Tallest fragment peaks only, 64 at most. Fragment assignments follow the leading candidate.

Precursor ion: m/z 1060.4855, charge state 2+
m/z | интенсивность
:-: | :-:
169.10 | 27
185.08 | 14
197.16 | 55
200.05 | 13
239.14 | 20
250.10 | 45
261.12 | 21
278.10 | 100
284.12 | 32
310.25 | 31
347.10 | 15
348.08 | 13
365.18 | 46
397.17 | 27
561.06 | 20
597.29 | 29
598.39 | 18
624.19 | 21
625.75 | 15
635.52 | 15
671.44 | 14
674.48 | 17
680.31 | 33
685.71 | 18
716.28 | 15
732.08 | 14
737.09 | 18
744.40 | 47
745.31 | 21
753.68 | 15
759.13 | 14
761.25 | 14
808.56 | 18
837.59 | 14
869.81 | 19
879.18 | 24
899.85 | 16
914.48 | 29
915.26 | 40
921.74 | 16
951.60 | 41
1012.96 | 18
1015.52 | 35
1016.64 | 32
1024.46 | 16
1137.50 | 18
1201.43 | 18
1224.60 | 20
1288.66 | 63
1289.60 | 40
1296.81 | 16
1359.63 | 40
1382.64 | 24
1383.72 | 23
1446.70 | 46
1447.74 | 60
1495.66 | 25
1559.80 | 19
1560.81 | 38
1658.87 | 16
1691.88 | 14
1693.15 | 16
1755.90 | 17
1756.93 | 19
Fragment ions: 597.29: y5; 744.40: y6; 914.48: y8; 1015.52: y9; 1288.66: y11; 1359.63: y12; 680.31: y12^2+; 1446.70: y13; 1559.80: y14; 1658.87: y15; 1755.90: y16; 278.10: b2; 365.18: b3; 674.48: b6; 671.44: y12-H2O^2+; 261.12: b2-NH3; 347.10: b3-H2O; 250.10: a2; 745.31: y6 13C; 1289.60: y11 13C; 1756.93: y16 13C
Potential peptides:
#1 NYSPVLSASWTGIM[+15.9949]GDYDK	99%
Molecular formula: C94H138N22O32S | Monoisotopic mass: 2118.9568 Da | Protein match: Peptidase M16 domain protein (Ccel_2447, B8I611) | Location: 652-670 | Species: Ruminiclostridium cellulolyticum | Measured neutral mass: 2118.956 Da | Order not shown by the fragments: N1-Y2, S9-W10, G12-I13, G15-K19

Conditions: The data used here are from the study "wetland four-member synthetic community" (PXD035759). The sample: organism: Ruminiclostridium cellulolyticum + Desulfovibrio vulgaris + Methanospirillum hungatei + Methanosaeta concilii; strain: H10 + Hildenborough + JF-1 + GP6; material: cells (quad-culture cell pellet); medium: modified VM medium with 10 g/L cellulose. For digestion, trypsin was used. Which instrument and fragmentation? LTQ Orbitrap Elite and HCD. Fragments were measured at unit resolution, so match them within 0.5 m/z.